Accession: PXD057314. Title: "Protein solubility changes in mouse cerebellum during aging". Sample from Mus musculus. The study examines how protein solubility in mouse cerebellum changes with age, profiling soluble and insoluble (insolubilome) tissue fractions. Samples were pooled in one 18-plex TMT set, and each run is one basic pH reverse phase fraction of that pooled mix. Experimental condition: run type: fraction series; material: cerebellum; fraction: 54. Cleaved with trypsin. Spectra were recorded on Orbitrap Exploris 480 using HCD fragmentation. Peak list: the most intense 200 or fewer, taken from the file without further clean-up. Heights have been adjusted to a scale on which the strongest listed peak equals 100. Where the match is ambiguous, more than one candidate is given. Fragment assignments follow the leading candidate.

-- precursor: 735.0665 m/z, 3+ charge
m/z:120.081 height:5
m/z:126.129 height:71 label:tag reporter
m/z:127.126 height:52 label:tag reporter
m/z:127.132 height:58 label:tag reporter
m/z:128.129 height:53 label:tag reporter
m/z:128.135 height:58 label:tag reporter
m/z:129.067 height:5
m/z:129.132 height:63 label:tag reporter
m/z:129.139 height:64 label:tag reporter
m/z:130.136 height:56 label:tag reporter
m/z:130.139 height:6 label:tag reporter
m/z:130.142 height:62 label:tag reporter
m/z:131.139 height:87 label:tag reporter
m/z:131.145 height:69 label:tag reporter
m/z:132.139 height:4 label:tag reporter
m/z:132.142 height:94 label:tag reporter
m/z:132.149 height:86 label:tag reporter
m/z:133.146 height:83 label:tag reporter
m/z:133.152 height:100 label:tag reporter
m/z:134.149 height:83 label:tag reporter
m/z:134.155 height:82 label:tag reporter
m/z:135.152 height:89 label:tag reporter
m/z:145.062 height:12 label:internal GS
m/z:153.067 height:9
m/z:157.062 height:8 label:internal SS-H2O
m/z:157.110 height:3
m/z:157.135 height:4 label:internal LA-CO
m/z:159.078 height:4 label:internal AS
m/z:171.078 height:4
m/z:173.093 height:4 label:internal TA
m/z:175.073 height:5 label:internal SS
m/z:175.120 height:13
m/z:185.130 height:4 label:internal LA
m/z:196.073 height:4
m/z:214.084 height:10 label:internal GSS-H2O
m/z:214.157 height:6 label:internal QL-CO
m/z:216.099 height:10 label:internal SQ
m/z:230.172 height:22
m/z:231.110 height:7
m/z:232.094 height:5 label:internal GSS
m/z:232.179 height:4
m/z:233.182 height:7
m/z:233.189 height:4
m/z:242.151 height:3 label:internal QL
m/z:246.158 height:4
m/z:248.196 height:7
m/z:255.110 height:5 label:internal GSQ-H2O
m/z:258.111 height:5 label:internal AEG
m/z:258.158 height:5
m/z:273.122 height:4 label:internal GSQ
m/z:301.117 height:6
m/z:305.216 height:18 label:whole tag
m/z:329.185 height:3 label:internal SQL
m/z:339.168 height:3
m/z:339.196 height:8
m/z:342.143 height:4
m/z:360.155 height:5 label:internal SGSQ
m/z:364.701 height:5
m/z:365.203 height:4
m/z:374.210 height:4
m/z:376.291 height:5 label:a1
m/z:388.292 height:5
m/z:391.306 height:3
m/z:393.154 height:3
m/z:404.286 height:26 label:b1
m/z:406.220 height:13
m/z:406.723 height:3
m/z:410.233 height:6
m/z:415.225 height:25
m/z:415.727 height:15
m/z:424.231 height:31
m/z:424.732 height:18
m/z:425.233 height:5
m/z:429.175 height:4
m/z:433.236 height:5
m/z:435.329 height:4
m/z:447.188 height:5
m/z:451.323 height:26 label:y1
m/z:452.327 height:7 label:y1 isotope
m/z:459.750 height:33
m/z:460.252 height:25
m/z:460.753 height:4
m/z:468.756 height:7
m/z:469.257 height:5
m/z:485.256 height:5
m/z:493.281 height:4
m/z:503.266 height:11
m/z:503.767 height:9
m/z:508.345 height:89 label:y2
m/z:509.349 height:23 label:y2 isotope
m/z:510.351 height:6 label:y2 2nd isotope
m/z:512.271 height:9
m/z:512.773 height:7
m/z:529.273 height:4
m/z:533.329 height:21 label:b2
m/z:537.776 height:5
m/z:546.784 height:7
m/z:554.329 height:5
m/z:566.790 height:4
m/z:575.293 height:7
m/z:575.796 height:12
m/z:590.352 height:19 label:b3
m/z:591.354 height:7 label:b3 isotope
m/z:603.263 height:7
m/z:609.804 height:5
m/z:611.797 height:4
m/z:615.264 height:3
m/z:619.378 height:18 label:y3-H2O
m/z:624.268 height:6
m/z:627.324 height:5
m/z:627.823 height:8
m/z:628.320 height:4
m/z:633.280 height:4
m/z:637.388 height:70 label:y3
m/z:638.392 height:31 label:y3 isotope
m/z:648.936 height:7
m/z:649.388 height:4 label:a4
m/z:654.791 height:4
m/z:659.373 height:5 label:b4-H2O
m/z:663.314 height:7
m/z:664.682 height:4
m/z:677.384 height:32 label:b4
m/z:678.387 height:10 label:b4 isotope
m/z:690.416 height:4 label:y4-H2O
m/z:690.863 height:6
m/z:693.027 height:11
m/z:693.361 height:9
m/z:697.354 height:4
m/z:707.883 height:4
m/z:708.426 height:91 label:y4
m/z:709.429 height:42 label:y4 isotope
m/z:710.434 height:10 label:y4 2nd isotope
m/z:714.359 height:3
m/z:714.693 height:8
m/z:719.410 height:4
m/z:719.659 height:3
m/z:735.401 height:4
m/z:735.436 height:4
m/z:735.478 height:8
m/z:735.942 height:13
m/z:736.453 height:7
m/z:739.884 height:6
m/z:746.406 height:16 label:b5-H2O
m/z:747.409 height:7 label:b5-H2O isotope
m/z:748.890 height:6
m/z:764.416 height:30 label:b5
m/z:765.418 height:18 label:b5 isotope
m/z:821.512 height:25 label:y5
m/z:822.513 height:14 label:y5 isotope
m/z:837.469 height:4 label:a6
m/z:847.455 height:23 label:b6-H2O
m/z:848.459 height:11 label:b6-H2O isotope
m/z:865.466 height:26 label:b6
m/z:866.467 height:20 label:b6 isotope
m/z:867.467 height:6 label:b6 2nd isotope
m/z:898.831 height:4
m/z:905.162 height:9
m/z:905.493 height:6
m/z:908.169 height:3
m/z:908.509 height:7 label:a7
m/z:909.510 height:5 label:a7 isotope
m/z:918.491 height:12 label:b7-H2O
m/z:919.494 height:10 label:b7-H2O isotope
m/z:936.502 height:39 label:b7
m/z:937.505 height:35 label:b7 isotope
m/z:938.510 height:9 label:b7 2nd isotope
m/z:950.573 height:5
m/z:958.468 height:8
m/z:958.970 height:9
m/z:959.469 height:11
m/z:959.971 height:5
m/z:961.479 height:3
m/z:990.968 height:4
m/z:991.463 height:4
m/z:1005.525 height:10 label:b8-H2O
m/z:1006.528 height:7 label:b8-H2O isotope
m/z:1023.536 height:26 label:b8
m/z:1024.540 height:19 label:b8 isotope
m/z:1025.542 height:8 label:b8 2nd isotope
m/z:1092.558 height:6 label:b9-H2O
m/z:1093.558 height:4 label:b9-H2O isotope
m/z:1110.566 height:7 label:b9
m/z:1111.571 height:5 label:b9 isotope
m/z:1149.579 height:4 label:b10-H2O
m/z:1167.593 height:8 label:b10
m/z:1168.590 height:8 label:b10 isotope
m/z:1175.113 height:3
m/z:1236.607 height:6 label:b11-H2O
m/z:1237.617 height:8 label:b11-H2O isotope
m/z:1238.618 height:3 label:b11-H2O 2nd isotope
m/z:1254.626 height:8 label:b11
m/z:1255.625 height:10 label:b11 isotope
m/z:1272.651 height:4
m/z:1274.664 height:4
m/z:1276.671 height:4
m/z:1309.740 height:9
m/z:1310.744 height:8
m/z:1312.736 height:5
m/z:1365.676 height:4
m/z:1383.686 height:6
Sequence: [TMTpro]-VEGSSTASSGSQLAEGK[TMTpro]
Confidence: 99%
Modified residues: a TMTpro tag on the N-terminus and a TMTpro tag on K17 | Calculated mass: 2202.1625 Da | Intensity explained: 77% | Cleavages seen: 16 of 16 | Source protein: Constitutive coactivator of PPAR-gamma-like protein 1 (FAM120A, Q6A0A9) | Location: 501-517 | Neutral mass: 2202.178 Da